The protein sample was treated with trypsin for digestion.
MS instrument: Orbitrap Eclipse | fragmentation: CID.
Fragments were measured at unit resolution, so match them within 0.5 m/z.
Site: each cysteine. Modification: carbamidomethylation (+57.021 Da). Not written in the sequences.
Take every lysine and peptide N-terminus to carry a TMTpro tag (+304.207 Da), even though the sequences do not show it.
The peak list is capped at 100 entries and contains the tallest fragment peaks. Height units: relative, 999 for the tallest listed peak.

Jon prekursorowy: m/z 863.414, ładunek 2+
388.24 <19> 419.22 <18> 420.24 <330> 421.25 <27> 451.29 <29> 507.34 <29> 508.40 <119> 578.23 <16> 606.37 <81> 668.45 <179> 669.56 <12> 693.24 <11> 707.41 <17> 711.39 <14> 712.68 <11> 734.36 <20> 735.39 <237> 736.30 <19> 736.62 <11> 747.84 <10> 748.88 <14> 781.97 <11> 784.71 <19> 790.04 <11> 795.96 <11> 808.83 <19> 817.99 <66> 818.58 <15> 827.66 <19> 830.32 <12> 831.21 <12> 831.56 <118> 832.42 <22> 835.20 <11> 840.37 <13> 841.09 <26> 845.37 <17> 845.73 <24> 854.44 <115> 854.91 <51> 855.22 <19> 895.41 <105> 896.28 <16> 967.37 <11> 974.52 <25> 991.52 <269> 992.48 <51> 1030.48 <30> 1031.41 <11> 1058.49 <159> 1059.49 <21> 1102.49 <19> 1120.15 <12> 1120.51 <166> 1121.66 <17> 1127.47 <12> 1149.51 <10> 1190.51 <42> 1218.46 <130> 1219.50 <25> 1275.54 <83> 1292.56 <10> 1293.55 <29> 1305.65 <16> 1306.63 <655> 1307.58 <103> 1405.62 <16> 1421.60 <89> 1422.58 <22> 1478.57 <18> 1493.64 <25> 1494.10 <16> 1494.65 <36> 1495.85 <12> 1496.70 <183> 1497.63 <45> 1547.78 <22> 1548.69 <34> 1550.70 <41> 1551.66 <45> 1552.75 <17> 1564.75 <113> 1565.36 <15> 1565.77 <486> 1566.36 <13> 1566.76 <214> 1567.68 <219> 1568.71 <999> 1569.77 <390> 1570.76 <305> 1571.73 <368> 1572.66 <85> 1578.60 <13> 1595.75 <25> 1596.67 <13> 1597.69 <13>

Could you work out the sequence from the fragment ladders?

Neutral mass 1724.813 Da (precursor m/z 863.414, 2+).

y ladder as read from the C-terminus, with water plus a proton (19.018) as the base:
y1 451.29: +432.27 = K(+304.21)
y2 508.40: +57.11 = G
y3 668.45: +160.05 = C(+57.02)
y4 831.56: +163.11 = Y
y5 991.52: +159.96 = C(+57.02)
y6 1120.51: +128.99 = E
y7 1306.63: +186.12 = W
End of the y ladder to MH+: 419.19 = D with the terminal +304.21

Reading from the N-terminal end, the b series starts at a proton (1.007):
b1 420.24: +419.23 = D with the terminal +304.21
b2 606.37: +186.13 = W
b3 735.39: +129.02 = E
b4 895.41: +160.02 = C(+57.02)
b5 1058.49: +163.08 = Y
b6 1218.46: +159.97 = C(+57.02)
b7 1275.54: +57.08 = G
Taking water and the last b ion from MH+ leaves 432.27 = K(+304.21)

Result: DWECYCGK, 1724.815 Da (calculated).

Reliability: almost certain, 99%
Ion assignments: 1306.63 y7; 420.24 b1; 991.52 y5; 735.39 b3; 668.45 y3; 1120.51 y6; 1058.49 b5; 1218.46 b6; 508.40 y2; 831.56 y4; 854.44 prec-H2O^2; 895.41 b4; 1307.58 y7 M+1; 1275.54 b7; 606.37 b2; 992.48 y5 M+1; 1190.51 a6; 1030.48 a5; 451.29 y1; 421.25 b1 M+1; 1219.50 b6 M+1; 974.52 y5-NH3; 832.42 y4 M+1; 1059.49 b5 M+1; 736.30 b3 M+1; 1121.66 y6 M+1; 896.28 b4 M+1; 669.56 y3 M+1